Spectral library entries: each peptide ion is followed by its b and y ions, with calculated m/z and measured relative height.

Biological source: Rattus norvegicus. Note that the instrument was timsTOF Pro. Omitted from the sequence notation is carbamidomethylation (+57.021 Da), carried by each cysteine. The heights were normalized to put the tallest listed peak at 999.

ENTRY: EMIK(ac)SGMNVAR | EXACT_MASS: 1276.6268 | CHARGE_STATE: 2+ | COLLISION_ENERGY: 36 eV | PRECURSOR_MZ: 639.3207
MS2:
246.156 200 y2
261.090 183 b2
345.224 100 y3
374.174 142 b3
459.267 127 y4
544.280 91 b4
590.308 170 y5
631.312 95 b5
647.329 603 y6
734.361 999 y7
904.467 472 y8
1017.551 188 y9

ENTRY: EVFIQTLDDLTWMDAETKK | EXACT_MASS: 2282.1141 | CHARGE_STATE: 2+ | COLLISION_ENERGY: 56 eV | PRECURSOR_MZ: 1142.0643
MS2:
229.118 395 b2
275.208 291 y2
376.187 416 b3
376.255 572 y3
489.271 999 b4
505.298 603 y4
576.335 395 y5
617.329 291 b5
691.362 999 y6
718.377 833 b6
822.403 791 y7
831.461 385 b7
946.488 520 b8
1008.482 583 y8
1061.515 406 b9
1109.530 406 y9
1222.614 468 y10
1337.641 239 y11
1452.667 489 y12
1565.752 208 y13
1666.799 989 y14

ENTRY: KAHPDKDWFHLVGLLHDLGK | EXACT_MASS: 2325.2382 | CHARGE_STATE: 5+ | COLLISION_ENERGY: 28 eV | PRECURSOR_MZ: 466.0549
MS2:
204.134 999 y2
337.198 666 b3
426.751 721 y8²⁺
432.245 677 y4
489.743 766 b8²⁺
549.278 244 b5
569.304 721 y5
682.388 611 y6
792.400 422 b7
795.472 233 y7
852.494 588 y8
951.562 244 y9
1005.521 466 b17²⁺

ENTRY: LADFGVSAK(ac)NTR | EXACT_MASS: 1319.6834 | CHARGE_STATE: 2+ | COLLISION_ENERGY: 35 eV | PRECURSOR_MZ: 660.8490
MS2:
300.155 999 b3
390.210 644 y3
504.245 881 b5
560.315 709 y4
603.314 236 b6
631.352 537 y5
718.384 817 y6
817.453 537 y7
874.474 859 y8
1021.543 612 y9
1136.569 247 y10

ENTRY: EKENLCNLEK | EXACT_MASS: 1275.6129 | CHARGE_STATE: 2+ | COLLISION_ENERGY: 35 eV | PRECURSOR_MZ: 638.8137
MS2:
258.145 988 b2
276.155 799 y2
387.187 494 b3
389.239 862 y3
503.282 946 y4
663.313 694 y5
774.345 558 b6
776.397 883 y6
888.388 558 b7
890.440 999 y7
1001.472 200 b8
1019.483 894 y8
1130.515 337 b9
1147.578 294 y9

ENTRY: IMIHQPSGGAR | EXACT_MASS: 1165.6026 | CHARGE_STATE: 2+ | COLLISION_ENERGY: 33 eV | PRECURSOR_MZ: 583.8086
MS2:
245.132 374 b2
358.216 448 b3
360.199 305 y4
495.275 276 b4
544.284 999 y6
623.333 532 b5
672.342 920 y7
809.401 340 y8
922.485 113 y9

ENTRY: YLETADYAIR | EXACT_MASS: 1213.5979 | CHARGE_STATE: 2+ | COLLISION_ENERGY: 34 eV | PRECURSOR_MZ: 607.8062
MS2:
277.155 159 b2
288.203 263 y2
359.240 182 y3
406.197 282 b3
507.245 201 b4
522.303 435 y4
578.282 305 b5
637.330 256 y5
708.367 279 y6
809.415 272 y7
927.409 117 b8
938.458 999 y8
1051.542 260 y9

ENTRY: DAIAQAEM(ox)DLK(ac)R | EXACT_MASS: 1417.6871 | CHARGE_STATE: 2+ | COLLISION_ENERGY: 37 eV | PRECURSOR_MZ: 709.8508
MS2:
300.155 705 b3
345.224 999 y2
371.193 392 b4
458.309 594 y3
499.251 516 b5
570.288 561 b6
573.336 881 y4
699.331 418 b7
720.371 255 y5
846.366 444 b8
849.413 405 y6
920.451 418 y7
1048.509 379 y8
1119.546 522 y9

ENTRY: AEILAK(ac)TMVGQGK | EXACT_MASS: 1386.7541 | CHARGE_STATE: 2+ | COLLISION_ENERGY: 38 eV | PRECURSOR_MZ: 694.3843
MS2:
314.171 990 b3
332.193 487 y3
389.214 495 y4
488.283 530 y5
498.292 513 b5
619.323 999 y6
668.398 400 b6
720.371 912 y7
890.476 739 y8
961.514 721 y9
999.554 96 b9
1074.598 374 y10
1187.682 87 y11

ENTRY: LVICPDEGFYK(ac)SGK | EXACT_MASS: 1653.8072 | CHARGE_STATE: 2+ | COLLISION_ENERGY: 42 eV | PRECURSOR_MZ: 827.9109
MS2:
213.160 494 b2
291.166 372 y3
326.244 571 b3
461.272 581 y4
486.274 403 b4
583.327 362 b5
624.335 438 y5
698.354 367 b6
771.404 199 y6
827.397 372 b7
828.425 652 y7
884.418 127 b8
957.468 999 y8
1072.495 204 y9
1169.547 749 y10
1329.578 449 y11
1364.656 250 b11
1442.662 122 y12

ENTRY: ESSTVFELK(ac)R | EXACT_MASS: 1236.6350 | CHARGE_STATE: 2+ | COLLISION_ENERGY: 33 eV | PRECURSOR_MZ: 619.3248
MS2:
217.082 176 b2
304.114 231 b3
345.224 173 y2
405.162 430 b4
458.309 588 y3
587.351 287 y4
651.298 268 b6
734.420 999 y5
833.488 591 y6
893.425 187 b8
934.536 187 y7
1021.568 375 y8
1108.600 279 y9

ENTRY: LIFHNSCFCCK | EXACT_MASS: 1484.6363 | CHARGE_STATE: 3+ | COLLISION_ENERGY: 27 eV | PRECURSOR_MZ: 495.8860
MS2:
307.143 357 y2
467.174 593 y3
556.707 699 y8²⁺
614.242 625 y4
625.346 593 b5
630.241 731 y9²⁺
686.783 999 y10²⁺
712.378 89 b6
774.273 430 y5
861.305 463 y6
872.408 284 b7
975.348 601 y7
1112.407 341 y8